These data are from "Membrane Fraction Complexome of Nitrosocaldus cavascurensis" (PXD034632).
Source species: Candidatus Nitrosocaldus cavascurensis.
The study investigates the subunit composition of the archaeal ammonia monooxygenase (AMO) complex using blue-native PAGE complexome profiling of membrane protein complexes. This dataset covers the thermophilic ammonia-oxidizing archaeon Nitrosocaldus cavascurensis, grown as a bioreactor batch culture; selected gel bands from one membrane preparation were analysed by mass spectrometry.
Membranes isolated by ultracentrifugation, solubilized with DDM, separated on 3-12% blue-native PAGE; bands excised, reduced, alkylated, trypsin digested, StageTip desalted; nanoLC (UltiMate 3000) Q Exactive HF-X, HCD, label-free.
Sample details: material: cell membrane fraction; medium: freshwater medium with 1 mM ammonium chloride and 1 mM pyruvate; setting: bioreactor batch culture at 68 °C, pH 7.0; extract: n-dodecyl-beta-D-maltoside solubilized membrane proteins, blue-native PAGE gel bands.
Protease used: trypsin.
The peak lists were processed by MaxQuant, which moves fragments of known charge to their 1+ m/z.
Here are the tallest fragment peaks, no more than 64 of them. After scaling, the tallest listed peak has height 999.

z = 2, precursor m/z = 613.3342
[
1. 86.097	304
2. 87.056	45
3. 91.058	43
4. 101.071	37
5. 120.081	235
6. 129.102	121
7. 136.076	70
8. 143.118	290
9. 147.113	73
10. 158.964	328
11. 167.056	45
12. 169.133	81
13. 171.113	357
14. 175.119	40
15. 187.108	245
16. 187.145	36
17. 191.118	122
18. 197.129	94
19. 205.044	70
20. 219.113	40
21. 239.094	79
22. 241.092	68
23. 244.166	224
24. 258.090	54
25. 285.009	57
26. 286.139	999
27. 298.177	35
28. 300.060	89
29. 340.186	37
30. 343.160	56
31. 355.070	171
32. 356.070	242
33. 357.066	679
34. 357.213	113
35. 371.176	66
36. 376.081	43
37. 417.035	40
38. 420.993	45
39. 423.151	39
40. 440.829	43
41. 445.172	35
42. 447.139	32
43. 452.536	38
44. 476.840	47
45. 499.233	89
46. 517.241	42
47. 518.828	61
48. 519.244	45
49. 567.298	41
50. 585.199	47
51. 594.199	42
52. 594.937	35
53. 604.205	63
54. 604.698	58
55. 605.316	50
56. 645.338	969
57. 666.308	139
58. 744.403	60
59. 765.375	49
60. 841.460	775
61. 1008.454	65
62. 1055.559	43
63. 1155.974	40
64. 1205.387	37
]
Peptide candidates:
* GIDVPVPC[Carbamidomethyl]LQK	almost certain
Precursor error: +0.2 ppm | Matched intensity: 51% | Bonds covered: 6 of 10 | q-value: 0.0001 | Protein match: Uncharacterized protein (NCAV_1336, A0A2K5AS89) | Precursor neutral mass: 1224.654 Da | Order taken from the database: G1-I2, P7-Q10
Marked peaks: 86.097 = immonium L/I, 101.071 = immonium Q, 129.102 = y1-H2O, 143.118 = a2, 147.113 = y1, 169.133 = internal-VP-CO, 171.113 = b2, 197.129 = internal-VP, 258.090 = internal-PC[Carbamidomethyl], 286.139 = b3, 371.176 = internal-PC[Carbamidomethyl]L, 499.233 = internal-PC[Carbamidomethyl]LQ, 567.298 = internal-PVPC[Carbamidomethyl]L, 645.338 = y5, 744.403 = y6, 841.460 = y7, 1055.559 = y9